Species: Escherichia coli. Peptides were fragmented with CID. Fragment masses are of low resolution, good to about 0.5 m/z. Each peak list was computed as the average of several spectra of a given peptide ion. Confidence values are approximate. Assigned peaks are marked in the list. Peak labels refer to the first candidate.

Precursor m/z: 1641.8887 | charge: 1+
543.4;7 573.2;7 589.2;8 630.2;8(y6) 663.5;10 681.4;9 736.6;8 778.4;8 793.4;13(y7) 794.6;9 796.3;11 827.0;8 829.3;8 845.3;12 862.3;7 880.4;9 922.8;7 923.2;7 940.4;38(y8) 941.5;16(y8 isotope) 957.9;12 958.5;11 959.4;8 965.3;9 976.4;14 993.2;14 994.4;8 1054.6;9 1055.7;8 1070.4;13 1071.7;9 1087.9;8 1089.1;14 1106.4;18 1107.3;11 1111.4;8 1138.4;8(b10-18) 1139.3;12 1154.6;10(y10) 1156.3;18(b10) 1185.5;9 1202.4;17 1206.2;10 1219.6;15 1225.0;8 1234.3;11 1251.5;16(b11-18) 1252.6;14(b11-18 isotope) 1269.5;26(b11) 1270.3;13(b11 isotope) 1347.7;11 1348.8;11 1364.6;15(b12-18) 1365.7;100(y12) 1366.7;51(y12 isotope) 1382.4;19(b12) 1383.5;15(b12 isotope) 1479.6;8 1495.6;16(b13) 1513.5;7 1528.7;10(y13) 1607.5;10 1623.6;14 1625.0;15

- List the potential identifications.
  LYPNVDFYSGIILK
Chance of being right: 99%

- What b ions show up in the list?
  b10, b11, b12 and b13.

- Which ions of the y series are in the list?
  y6, y7, y8, y10, y12 and y13.

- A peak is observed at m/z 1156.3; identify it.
  Identity of m/z 1156.3: b10 - the first 10 residues (LYPNVDFYSG), charge 1+.